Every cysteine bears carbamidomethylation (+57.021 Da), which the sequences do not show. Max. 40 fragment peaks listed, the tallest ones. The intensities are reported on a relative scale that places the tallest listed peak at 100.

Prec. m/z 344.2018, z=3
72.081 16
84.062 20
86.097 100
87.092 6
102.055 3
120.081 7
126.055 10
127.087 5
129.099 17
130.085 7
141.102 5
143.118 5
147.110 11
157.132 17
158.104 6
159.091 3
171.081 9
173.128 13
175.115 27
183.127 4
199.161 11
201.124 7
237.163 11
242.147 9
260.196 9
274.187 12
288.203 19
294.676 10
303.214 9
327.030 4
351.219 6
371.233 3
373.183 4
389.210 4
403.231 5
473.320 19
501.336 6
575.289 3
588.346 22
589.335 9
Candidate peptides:
#1 ESLIDGIKR [0.75]
#2 ESILDGLKR [0.25]
Leucine and isoleucine cannot be told apart here.
Fragment assignments (top candidate):
- imm(L/I), 86.097
- a1, 102.055
- SL-CO internal, 173.128
- SL internal, 201.124
- y4^2, 237.163
- y5^2, 294.676
- y2, 303.214
- y6^2, 351.219
- y4, 473.320
- y5, 588.346

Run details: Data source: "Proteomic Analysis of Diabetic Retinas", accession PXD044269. Taxonomy: Mus musculus. The digesting enzyme was trypsin. Data acquired on LTQ Orbitrap Velos.